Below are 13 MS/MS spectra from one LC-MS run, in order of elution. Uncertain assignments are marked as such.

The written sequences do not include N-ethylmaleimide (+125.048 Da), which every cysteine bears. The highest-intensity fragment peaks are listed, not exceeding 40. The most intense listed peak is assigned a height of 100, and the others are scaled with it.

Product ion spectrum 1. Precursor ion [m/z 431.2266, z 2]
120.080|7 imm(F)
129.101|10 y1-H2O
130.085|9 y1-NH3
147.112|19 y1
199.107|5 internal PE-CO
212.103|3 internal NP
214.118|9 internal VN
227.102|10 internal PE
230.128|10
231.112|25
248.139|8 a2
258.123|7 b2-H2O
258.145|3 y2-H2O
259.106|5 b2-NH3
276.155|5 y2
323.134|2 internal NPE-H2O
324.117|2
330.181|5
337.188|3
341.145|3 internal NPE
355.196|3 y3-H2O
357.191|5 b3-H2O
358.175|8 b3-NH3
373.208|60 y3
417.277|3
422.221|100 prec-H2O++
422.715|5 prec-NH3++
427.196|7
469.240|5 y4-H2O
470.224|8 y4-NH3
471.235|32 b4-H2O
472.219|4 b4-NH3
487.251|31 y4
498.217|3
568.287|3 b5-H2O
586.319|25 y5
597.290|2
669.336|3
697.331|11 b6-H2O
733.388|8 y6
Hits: {"QFVNPEK": 0.99}
Intensity explained: 86%
Measured neutral mass: 860.439 Da

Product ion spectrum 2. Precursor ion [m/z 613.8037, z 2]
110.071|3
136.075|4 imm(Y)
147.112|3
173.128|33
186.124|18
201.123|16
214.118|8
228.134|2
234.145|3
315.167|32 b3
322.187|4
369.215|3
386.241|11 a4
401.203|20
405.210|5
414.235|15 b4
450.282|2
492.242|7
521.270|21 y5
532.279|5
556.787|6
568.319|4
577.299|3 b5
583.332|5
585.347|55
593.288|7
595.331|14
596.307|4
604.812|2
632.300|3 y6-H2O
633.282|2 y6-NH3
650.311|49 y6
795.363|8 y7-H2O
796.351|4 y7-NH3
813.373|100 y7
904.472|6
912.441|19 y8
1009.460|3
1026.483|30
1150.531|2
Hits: {"QSVVYESSATR": 0.45}
Measured neutral mass: 1225.593 Da

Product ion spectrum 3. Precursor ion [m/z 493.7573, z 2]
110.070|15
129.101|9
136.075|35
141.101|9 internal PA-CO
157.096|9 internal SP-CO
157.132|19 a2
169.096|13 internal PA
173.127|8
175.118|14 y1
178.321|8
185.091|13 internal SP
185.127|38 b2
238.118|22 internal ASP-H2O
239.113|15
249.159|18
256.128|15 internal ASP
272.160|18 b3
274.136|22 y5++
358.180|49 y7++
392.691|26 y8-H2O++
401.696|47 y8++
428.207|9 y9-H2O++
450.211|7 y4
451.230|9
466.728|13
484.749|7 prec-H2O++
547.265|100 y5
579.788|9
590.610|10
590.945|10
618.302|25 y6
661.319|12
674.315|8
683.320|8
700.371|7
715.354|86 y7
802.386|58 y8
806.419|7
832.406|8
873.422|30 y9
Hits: {"IASPAPSMGR": 0.99}
Intensity explained: 75%
Measured neutral mass: 985.500 Da

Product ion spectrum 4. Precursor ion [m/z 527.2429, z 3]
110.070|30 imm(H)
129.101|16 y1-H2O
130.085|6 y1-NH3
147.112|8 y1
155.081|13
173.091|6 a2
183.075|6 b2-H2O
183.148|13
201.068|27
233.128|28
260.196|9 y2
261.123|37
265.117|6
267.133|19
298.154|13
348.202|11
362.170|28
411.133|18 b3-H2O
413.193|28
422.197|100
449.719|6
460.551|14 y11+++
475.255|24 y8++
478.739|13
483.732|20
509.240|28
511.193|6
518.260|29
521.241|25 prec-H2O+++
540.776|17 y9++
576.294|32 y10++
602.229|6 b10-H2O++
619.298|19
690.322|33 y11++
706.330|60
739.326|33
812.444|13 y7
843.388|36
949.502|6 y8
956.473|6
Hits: {"EACAMHAMNHVLK": 0.99}
Intensity explained: 32%
Measured neutral mass: 1578.707 Da

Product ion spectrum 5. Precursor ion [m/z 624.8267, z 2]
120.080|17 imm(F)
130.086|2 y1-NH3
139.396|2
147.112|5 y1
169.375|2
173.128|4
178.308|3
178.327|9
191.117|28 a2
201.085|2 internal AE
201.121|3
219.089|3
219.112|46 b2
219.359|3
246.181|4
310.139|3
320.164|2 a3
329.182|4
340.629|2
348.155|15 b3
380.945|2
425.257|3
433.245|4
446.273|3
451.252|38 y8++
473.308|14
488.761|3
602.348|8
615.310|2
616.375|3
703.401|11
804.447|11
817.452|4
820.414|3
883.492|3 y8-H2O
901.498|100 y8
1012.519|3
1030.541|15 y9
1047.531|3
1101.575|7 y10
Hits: {"FAELGIDDLQK": 0.75}
Measured neutral mass: 1247.639 Da

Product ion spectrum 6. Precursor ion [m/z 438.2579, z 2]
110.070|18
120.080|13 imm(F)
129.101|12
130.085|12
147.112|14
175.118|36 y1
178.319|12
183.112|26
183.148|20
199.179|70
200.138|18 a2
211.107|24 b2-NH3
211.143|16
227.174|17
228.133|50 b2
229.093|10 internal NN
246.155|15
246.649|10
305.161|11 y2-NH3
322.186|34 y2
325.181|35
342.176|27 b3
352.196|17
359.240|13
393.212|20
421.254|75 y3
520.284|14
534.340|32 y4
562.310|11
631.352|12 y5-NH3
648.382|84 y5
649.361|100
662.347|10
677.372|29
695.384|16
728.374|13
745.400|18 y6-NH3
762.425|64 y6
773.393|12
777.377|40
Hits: {"LNNIVFR": 0.98}
Intensity explained: 47%
Measured neutral mass: 874.501 Da

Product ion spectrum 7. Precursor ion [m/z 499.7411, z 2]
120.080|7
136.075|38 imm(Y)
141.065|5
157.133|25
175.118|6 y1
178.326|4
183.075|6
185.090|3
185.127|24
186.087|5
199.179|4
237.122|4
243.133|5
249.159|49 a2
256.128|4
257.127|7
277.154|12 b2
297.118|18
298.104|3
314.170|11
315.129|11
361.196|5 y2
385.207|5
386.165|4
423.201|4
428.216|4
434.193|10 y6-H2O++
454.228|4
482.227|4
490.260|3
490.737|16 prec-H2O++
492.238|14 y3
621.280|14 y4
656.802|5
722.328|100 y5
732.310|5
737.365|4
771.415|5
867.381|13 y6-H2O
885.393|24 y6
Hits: {"LYTEMWR": 0.98}
Intensity explained: 61%
Measured neutral mass: 997.468 Da

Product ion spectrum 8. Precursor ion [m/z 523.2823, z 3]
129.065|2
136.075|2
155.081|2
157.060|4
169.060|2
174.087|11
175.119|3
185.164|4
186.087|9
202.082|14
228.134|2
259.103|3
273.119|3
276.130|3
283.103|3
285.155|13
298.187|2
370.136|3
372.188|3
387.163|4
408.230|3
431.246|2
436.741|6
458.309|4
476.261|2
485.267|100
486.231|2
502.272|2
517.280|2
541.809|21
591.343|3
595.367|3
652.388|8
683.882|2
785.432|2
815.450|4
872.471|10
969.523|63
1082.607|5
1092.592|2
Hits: unidentified
Measured neutral mass: 1566.825 Da

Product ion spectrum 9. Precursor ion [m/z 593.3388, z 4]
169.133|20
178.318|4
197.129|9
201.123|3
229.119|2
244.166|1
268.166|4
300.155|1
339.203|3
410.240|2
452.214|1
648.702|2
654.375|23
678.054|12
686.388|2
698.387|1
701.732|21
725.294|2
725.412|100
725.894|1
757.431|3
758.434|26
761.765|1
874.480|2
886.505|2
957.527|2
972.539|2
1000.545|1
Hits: not identified
Measured neutral mass: 2369.326 Da

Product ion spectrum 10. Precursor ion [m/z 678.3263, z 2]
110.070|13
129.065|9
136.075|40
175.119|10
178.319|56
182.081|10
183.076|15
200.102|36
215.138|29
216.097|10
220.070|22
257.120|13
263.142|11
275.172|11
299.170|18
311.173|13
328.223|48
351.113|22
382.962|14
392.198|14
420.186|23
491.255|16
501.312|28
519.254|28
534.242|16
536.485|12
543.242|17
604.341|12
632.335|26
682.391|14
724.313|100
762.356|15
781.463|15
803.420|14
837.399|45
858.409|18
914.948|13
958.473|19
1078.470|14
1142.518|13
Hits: not identified
Measured neutral mass: 1354.638 Da

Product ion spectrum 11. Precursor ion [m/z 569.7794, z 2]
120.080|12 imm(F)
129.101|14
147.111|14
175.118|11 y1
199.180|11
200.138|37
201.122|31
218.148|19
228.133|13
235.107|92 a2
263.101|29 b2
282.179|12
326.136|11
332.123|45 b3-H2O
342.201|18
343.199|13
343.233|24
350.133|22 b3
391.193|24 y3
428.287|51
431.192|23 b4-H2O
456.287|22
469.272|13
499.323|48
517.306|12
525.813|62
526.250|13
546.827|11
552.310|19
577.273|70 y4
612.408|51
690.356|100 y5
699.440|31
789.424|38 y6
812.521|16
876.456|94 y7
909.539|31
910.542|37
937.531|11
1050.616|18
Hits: {"DFSVLWSER": 0.95}
Intensity explained: 46%
Measured neutral mass: 1137.544 Da

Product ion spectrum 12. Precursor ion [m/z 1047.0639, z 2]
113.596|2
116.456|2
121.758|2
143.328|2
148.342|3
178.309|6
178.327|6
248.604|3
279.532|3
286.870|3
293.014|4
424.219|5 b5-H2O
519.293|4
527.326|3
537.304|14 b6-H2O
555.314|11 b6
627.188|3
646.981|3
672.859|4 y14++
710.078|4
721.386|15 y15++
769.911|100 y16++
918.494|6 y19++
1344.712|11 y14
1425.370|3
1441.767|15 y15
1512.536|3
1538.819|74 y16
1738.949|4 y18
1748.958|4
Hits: {"LGSPSLPPPGSSVVSVAGSLER": 0.60}
Measured neutral mass: 2092.113 Da

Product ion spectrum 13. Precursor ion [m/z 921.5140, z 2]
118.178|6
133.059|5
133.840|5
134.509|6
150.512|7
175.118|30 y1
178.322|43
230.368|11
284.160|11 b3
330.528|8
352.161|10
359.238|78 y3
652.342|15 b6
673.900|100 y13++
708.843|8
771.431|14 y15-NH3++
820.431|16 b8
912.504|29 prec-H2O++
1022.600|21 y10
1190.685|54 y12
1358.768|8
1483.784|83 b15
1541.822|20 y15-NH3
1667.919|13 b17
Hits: {"[Acetyl]-AGIPDRPAPPAALVDALR": 0.90}
Intensity explained: 81%
Measured neutral mass: 1841.013 Da

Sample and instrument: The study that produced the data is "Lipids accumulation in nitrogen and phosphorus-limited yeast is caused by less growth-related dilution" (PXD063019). The study covers Yarrowia lipolytica and Rhodotorula toruloides. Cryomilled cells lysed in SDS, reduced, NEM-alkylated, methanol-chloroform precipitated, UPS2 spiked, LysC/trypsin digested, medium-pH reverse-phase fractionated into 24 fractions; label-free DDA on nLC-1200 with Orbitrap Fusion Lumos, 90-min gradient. Experimental condition: strain: IFO0880; material: cells; method: label-free data-dependent acquisition, Orbitrap Fusion Lumos. Protein digestion was performed with trypsin. The method of fragmentation was HCD.